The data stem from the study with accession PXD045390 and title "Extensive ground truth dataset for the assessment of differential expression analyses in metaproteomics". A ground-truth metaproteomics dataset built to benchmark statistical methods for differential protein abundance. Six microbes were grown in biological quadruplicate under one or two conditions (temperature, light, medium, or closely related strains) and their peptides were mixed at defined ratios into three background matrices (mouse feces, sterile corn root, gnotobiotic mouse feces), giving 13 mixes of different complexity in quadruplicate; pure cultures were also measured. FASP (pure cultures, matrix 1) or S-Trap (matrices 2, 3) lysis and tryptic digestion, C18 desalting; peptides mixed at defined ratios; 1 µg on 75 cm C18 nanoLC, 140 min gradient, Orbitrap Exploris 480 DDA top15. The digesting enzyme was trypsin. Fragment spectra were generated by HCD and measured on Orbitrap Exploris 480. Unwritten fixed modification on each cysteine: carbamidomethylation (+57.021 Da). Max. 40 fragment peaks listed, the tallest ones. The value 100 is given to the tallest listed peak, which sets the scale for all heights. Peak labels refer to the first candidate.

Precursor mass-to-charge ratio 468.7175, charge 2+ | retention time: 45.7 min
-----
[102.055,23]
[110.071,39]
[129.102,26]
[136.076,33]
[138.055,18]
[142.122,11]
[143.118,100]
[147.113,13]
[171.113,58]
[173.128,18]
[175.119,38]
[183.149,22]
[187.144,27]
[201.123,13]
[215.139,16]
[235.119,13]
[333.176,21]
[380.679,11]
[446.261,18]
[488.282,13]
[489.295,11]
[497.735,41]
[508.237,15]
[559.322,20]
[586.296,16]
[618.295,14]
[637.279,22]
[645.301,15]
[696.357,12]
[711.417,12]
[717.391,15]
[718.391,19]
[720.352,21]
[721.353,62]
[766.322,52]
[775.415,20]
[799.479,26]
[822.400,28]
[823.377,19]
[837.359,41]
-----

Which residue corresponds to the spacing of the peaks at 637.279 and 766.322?
The match is glutamate (E): gap 129.043, residue mass 129.043.

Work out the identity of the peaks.
  175.119 y1 +R
  508.237 y4 +MMA
  637.279 y5 +E
  766.322 y6 +E
  837.359 y7 +A
  171.113 b2 +VA
  143.118 a2
  102.055 imm E

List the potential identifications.
VAEEMMAR [near certain]

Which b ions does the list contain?
b2.

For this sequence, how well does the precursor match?
Since the calculated m/z is 468.7175, the error works out to 0.0 ppm.

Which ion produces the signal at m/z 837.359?
Peak m/z 837.359 -> y7: the last 7 residues (AEEMMAR), charge 1+.